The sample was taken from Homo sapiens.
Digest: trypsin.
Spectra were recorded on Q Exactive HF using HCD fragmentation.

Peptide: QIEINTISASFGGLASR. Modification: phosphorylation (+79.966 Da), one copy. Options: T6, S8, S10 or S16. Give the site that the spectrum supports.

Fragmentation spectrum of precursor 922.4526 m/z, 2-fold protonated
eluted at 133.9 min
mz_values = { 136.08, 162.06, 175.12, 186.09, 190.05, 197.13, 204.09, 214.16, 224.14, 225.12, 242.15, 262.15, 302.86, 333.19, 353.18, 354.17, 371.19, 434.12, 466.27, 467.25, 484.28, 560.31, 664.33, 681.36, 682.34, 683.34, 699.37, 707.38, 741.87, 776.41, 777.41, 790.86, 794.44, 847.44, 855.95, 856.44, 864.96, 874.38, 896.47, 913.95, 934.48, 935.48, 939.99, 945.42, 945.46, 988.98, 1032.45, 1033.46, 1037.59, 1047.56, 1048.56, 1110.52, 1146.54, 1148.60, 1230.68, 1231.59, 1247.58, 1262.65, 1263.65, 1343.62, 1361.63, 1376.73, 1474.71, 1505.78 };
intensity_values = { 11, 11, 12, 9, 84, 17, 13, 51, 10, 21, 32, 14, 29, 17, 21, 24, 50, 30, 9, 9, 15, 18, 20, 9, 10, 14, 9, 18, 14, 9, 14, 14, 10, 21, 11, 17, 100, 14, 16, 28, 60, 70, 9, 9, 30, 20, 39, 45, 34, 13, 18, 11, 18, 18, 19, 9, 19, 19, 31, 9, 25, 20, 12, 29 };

Modification site S10, peptide QIEINTISAS(ph)FGGLASR. Evidence: y8 at 874.38 and y9 at 945.42. Fits S10. Does not fit S8. The evidence from y8 at 874.38, y9 at 945.42 and y10 at 1032.45 fits S10 and not T6. Take y3 at 333.19, y6 at 560.31 and y7 at 707.38: this evidence fits S10 and not S16.

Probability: 99%
Peak identities:
175.12,y1
214.16,a2
224.14,b2-H2O
225.12,b2-NH3
242.15,b2
262.15,y2
333.19,y3
353.18,b3-H2O
354.17,b3-NH3
371.19,b3
466.27,b4-H2O
467.25,b4-NH3
484.28,b4
560.31,y6
681.36,b6-H2O
682.34,b6-NH3
699.37,b6
707.38,y7
776.41,y8-H3PO4
794.44,b7-H2O
847.44,y9-H3PO4
874.38,y8
934.48,y10-H3PO4
935.48,y10-H3PO4 isotope
945.42,y9
1032.45,y10
1033.46,y10 isotope
1047.56,y11-H3PO4
1148.60,y12-H3PO4
1262.65,y13-H3PO4